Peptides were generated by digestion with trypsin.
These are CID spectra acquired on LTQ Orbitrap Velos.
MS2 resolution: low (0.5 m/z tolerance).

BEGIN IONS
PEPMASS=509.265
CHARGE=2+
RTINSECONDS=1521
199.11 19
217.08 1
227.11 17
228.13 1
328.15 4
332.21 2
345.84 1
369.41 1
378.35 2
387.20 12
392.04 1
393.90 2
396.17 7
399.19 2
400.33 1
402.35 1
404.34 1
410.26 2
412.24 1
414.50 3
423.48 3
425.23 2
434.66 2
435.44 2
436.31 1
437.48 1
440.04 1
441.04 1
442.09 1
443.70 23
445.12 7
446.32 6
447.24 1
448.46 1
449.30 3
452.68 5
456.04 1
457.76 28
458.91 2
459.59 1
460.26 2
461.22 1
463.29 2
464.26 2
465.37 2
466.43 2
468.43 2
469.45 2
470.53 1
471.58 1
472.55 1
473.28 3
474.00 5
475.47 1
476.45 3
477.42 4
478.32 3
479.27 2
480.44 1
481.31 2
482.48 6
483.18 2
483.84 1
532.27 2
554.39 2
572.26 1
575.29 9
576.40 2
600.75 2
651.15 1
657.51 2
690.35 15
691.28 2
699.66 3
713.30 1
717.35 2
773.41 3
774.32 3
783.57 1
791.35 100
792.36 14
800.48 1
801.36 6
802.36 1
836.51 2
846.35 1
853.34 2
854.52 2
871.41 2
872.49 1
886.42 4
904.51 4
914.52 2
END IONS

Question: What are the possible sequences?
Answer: LLTDENGQK [0.99]

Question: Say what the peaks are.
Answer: 199.11 (a2) | 227.11 (b2) | 328.15 (b3) | 387.20 (y7-H2O²⁺) | 396.17 (y7²⁺) | 443.70 (y8-H2O²⁺) | 575.29 (y5) | 576.40 (y5 13C) | 690.35 (y6) | 691.28 (y6 13C) | 773.41 (y7-H2O) | 791.35 (y7) | 792.36 (y7 13C) | 886.42 (y8-H2O) | 904.51 (y8)

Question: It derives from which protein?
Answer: Tyrosine--tRNA ligase (tyrS, Q601Y5, Mesomycoplasma hyopneumoniae), residues 220 to 228.

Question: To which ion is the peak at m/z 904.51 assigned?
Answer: Assignment for m/z 904.51: y8, i.e. the last 8 residues (LTDENGQK), charge 1+.

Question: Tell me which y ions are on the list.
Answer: y5, y6, y7 and y8.

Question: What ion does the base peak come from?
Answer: At m/z 791.35 the ion is y7, which denotes the last 7 residues (TDENGQK), charge 1+.